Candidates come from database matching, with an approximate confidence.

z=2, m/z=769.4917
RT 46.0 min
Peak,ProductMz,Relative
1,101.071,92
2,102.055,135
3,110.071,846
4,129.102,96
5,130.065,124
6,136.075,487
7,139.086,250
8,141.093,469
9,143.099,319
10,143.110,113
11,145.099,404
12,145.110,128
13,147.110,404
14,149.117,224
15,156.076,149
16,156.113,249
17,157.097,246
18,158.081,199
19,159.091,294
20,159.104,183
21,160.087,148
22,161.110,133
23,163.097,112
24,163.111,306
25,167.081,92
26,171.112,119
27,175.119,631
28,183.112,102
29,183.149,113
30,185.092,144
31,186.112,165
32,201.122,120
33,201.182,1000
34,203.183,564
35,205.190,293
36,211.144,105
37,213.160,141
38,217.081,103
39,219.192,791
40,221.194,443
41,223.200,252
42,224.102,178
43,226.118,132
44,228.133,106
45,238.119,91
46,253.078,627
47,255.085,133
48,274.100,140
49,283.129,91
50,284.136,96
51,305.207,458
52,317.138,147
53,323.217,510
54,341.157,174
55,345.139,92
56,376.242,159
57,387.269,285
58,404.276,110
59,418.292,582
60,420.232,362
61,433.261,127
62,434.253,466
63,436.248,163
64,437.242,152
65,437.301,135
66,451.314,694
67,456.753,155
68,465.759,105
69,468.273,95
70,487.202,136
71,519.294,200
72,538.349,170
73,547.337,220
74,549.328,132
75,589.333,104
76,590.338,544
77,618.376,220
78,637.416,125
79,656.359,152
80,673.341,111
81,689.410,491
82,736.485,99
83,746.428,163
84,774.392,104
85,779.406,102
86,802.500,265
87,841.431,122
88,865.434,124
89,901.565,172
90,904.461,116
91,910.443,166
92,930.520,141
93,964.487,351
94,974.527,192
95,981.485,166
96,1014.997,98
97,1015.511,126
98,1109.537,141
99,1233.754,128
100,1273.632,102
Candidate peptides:
1. [+304.2054]-ELAALVVSK[+304.2054], 90%
Molecular formula: C56[13C]14H124N16[15N]2O19
Theoretical neutral mass: 1536.9701 Da
Intensity explained: 13%
Cleavages seen: 8 of 8
Neutral mass: 1536.969 Da
Order not fixed by the main ion series: none
Fragment ions:
451.314  y1
689.410  b4
434.253  b1
802.500  b5
547.337  b2
618.376  b3
901.565  b6
538.349  y2
102.055  imm E
637.416  y3
736.485  y4

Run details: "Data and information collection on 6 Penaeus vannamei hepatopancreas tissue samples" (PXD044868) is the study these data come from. Sampled organism(s): Penaeus vannamei. The sample: material: hepatopancreas; treatment: white spot syndrome virus infection; time: 12 h post infection. The proteins had been digested by trypsin. MS used: Q Exactive HF.